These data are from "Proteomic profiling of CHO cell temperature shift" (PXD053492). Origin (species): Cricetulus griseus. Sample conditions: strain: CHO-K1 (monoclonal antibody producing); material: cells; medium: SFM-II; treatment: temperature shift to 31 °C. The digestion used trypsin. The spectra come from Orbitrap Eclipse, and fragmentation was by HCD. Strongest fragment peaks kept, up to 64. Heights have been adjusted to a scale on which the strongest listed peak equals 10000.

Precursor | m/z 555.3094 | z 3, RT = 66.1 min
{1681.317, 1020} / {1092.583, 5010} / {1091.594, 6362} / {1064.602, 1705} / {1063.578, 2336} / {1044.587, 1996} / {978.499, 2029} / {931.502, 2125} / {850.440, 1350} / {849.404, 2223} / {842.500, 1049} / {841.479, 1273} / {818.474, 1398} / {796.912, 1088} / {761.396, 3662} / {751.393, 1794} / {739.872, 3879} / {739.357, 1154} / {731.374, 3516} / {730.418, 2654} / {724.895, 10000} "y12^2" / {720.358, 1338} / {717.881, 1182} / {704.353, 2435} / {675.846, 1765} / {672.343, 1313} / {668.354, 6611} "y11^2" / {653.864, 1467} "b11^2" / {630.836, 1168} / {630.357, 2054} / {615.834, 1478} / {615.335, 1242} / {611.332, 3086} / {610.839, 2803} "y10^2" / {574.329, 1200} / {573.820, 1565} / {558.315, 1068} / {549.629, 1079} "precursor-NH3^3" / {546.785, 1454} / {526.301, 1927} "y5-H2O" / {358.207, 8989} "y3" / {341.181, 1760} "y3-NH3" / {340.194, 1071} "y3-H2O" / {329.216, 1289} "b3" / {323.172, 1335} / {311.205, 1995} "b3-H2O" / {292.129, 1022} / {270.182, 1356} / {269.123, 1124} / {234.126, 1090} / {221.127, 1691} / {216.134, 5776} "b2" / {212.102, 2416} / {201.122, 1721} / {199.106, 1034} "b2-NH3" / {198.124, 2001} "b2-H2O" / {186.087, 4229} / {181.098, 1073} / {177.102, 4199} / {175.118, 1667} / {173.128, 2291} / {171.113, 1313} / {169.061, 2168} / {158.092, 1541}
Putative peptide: SKLDFLRPYSVPNK
Chance of being right: 0.90
Mods: none | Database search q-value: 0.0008 | Observed mass: 1662.906 Da | Order not shown by the fragments: S1-K2, F5-V11, P12-K14